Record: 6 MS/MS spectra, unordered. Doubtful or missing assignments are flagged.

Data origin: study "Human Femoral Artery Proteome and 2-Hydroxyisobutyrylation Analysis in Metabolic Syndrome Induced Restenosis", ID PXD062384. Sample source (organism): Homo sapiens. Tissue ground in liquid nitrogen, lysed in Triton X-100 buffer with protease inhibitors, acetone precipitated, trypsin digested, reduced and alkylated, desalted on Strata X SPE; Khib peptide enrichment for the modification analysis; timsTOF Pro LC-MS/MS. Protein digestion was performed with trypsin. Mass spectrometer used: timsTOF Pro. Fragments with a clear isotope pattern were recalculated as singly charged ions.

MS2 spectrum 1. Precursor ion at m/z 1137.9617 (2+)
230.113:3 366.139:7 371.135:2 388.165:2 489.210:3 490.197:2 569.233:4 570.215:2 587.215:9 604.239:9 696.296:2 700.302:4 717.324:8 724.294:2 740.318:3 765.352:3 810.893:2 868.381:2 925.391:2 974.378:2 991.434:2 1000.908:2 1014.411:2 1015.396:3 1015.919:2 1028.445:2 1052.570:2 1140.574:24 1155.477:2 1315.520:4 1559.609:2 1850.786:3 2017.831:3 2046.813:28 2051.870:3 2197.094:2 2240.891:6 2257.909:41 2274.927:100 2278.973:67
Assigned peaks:
230.113 y_2 +PN
740.318 y_6
868.381 y_7 +Q
925.391 y_8 +G
1155.477 y_10 +ET
1315.520 y_11 +C(cam)
388.165 b_3 +QVC(cam)
489.210 b_4 +T
604.239 b_5 +D
717.324 b_6 +I
569.233 y_10-H2O(2+)
1015.396 y_17-H2O(2+)
371.135 b_3-NH3
587.215 b_5-NH3
700.302 b_6-NH3
1014.411 b_17-H2O(2+)
2274.927 parent
Candidate sequences: {"QVC(cam)TDINEC(cam)ETGQHNC(cam)VPN": "99%"}
Theoretical neutral mass: 2273.9100 Da; Error: -0.5 ppm; Species: Homo sapiens; Stretches of unproven order: Q1-C3, N7-E8, E10-T11, H14-V17, P18-N19

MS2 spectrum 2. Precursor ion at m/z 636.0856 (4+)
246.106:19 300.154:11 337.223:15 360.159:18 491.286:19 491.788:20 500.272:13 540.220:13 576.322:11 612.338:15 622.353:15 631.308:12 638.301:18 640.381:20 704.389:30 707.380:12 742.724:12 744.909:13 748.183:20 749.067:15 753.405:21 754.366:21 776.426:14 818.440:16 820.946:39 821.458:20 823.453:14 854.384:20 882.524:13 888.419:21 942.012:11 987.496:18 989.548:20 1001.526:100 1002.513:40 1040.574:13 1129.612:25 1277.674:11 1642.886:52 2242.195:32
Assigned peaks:
1001.526 y_9
1129.612 y_10 +K
820.946 y_15(2+)
942.012 y_17(2+) +NK
704.389 y_19(3+) +DI
2242.195 y_20 +M
300.154 b_3 +EAV
989.548 y_18-H2O(2+)
360.159 MDI internal
640.381 PGPLFK internal
Candidate sequences: {"EAVMDINKPGPLFKPEN(deam)GLLETK": "65%"}

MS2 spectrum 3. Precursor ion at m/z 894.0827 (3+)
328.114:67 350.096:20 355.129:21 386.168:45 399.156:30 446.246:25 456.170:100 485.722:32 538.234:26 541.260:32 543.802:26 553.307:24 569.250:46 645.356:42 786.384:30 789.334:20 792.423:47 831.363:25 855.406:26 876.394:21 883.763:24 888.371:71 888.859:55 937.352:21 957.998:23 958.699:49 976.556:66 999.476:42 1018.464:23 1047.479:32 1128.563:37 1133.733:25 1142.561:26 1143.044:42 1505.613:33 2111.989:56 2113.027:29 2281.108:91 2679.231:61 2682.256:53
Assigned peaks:
645.356 y_6
792.423 y_7 +F
976.556 y_9 +AL
2111.989 y_19
328.114 b_3 +DPD
399.156 b_4 +A
456.170 b_5 +G
569.250 b_6 +I
1505.613 b_14
543.802 y_10-H2O(2+)
1047.479 y_19-H2O(2+)
541.260 a_6
386.168 DAQA internal
Candidate sequences: {"DPDAGIDEAQVEQDAQALFQAGELK plus a sodium ion in place of a proton (+21.982 Da), site not determined": "40%"}

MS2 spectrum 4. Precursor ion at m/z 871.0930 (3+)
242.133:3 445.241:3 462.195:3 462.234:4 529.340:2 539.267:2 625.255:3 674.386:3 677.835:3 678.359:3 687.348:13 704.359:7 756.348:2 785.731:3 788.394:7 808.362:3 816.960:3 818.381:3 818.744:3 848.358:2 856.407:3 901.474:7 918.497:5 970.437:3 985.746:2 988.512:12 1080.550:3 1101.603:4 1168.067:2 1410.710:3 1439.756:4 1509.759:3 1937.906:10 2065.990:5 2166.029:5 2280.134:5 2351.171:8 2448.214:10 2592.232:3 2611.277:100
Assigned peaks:
462.234 y_4
704.359 y_6 +LE
918.497 y_8 +TL
788.394 y_13(2+)
1937.906 y_16 +PE(na)N
2065.990 y_17 +K
2280.134 y_19 +LT
2351.171 y_20 +A
2448.214 y_21 +P
445.241 b_4
674.386 b_6 +TK
687.348 y_6-NH3
901.474 y_8-NH3
2611.277 parent
Candidate sequences: {"YPALTKPENQDIDWTLLEGETR + a sodium ion in place of a proton (+21.982 Da) (site open)": "40%"}

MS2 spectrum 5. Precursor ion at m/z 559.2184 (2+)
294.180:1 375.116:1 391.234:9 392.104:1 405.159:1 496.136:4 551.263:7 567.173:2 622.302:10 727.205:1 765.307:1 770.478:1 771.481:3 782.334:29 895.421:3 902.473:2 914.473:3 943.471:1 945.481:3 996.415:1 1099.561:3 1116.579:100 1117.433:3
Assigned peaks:
294.180 y_2 +FK
391.234 y_3 +P
551.263 y_4 +C(cam)
622.302 y_5 +A
782.334 y_6 +C(cam)
895.421 y_7 +L
496.136 b_3 +C(cys)LC(cam)
567.173 b_4 +A
727.205 b_5 +C(cam)
765.307 y_6-NH3
1117.433 parent
392.104 C(cam)AC(cam) internal
405.159 C(cam)PF internal
Candidate sequences: {"C(cys)LC(cam)AC(cam)PFK": "90%"}
Theoretical neutral mass: 1116.4225 Da; Error: -0.2 ppm; Species: Homo sapiens; Stretches of unproven order: F7-K8

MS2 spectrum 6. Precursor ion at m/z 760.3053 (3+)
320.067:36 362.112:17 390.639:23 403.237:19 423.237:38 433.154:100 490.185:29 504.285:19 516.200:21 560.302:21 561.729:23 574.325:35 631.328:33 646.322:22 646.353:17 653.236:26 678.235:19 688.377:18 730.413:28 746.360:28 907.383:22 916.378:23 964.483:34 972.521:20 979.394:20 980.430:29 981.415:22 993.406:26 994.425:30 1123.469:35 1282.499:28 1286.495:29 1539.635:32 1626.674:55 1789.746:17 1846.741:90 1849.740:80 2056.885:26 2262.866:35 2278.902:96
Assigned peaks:
423.237 y_3 +FTR
560.302 y_4 +H
631.328 y_5 +A
746.360 y_6 +D
993.406 y_8 +SC(cam)
561.729 y_9(2+) +E
1282.499 y_10 +C(cam)
1539.635 y_13 +GLS
1626.674 y_14 +S
1789.746 y_15 +Y
1846.741 y_16 +G
980.430 y_17(2+) +I
2056.885 y_18 +P
320.067 b_2 +C(cys)P
433.154 b_3 +I
490.185 b_4 +G
653.236 b_5 +Y
1286.495 b_11
979.394 b_9-H2O
2278.902 parent
Candidate sequences: {"C(cys)PIGYSGLSC(cam)ESC(cam)DAHFTR": "90%"}
Theoretical neutral mass: 2277.8911 Da; Error: +1.3 ppm; Species: Homo sapiens; Stretches of unproven order: G7-S9, S12-C13, F17-R19